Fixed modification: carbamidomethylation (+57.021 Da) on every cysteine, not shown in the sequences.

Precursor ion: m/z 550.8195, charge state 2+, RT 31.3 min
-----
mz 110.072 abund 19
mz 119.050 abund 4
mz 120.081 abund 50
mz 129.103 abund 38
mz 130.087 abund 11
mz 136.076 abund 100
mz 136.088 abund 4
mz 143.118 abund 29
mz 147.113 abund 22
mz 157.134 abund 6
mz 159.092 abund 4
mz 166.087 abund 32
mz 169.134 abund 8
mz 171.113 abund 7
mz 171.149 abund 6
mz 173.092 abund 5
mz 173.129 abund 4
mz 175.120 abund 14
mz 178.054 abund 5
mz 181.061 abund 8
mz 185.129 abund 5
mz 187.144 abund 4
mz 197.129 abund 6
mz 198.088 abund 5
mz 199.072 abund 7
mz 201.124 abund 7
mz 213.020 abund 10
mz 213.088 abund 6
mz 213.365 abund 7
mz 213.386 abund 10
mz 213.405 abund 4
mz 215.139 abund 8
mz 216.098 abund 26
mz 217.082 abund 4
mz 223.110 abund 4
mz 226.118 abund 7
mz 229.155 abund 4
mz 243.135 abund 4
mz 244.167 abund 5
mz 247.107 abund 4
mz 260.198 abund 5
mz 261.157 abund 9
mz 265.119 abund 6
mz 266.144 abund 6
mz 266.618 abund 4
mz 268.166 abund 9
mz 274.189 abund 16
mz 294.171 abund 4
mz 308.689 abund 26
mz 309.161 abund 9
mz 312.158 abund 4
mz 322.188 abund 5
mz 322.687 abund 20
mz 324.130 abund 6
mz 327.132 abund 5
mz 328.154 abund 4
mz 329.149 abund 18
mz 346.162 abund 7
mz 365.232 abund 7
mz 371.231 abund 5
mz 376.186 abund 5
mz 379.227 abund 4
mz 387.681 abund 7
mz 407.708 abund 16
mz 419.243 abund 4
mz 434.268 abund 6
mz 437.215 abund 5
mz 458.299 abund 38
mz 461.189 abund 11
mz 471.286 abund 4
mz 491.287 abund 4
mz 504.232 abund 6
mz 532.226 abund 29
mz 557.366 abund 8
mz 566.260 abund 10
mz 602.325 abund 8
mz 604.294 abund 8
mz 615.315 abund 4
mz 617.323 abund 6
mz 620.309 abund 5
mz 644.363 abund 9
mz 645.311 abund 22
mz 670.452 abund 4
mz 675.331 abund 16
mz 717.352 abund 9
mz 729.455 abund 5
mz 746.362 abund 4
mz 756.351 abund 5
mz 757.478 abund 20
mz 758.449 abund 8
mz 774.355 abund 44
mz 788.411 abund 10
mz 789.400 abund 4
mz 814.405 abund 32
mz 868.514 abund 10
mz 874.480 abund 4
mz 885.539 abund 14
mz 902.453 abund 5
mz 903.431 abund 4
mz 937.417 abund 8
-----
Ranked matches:
1. SQQSIVPTLK: very strong
PTMs: none
Molecular formula: C48H85N13O16
Share of listed intensity explained: 20%
From protein: Translocation protein SEC63 homolog (sec63, Q6DGY6)
Taxon: Danio rerio
Neutral mass: 1099.624 Da
Residues whose order the peaks leave open: S1-Q2, P7-T8
Ion assignments:
  129.103 y_1-H2O
  130.087 y_1-NH3
  147.113 y_1
  198.088 b_2-H2O
  199.072 b_2-NH3
  216.098 b_2
  260.198 y_2
  327.132 b_3-NH3
  434.268 y_8-H2O²⁺
  458.299 y_4
  557.366 y_5
  670.452 y_6
  757.478 y_7
  868.514 y_8-NH3
  885.539 y_8
Looks chimeric with: AHHDAIEYF, charge 2, m/z 551.75; its peaks: y_1 166.087, y_2 329.149, b_3 346.162, b_4 461.189, b_5 532.226, b_6 645.311, b_7 774.355, b_8 937.417

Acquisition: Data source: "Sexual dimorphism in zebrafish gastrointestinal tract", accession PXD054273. Species sampled: Danio rerio. The sample: material: gastrointestinal tract. Cleavage enzyme: trypsin. Recorded with HCD fragmentation (instrument: Q Exactive HF).